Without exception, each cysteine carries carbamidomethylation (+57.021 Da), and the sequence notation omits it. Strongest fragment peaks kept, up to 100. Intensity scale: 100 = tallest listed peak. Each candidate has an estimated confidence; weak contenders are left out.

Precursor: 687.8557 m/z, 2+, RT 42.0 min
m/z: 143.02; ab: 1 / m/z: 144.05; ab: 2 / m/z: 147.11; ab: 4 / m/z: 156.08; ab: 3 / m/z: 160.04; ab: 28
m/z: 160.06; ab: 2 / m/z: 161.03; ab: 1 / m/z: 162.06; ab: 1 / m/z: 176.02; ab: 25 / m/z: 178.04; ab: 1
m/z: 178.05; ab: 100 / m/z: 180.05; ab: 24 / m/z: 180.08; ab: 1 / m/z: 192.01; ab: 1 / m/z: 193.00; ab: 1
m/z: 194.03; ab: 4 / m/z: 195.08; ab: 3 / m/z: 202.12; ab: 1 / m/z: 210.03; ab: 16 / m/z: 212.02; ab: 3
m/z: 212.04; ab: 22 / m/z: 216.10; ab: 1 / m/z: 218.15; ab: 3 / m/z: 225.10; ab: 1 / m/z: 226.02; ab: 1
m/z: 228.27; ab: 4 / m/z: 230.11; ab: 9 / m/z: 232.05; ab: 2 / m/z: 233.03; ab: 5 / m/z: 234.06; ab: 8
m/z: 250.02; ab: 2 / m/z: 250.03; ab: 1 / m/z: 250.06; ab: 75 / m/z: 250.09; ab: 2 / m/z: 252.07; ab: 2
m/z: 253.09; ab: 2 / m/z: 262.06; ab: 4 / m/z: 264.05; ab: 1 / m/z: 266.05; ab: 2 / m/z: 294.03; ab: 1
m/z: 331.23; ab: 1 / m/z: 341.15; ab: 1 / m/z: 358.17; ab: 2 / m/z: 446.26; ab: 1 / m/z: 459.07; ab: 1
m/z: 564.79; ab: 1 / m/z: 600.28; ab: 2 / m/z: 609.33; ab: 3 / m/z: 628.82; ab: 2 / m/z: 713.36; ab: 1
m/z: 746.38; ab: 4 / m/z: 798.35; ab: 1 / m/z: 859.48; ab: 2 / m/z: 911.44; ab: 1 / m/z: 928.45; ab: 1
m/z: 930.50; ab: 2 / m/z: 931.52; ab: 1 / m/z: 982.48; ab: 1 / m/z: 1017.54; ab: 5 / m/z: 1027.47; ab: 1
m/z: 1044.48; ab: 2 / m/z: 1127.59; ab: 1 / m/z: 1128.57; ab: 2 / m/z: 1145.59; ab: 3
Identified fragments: 147.11 y1, 218.15 y2, 331.23 y3, 446.26 y4, 609.33 y5, 746.38 y6, 859.48 y7, 930.50 y8, 1017.54 y9, 1145.59 y10, 230.11 b2, 358.17 b3, 1044.48 b9, 1127.59 y10-H2O, 1128.57 y10-NH3, 564.79 y10-NH3++, 628.82 y11-NH3++, 341.15 b3-NH3, 911.44 b8-H2O, 202.12 a2
Peptide call: TQQSALHYDIAK 90%
PTMs: none
Theoretical neutral mass: 1373.6939 Da
Precursor mass error: +2.1 ppm
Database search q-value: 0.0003
Protein: Aminopeptidase N (DBV15_03903, A0A4S2KPJ3)
Measured neutral mass: 1373.697 Da

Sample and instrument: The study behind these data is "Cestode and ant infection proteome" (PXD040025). Sample source (organism): Temnothorax nylanderi. Digestion protease: trypsin. Acquisition: HCD on Q Exactive HF.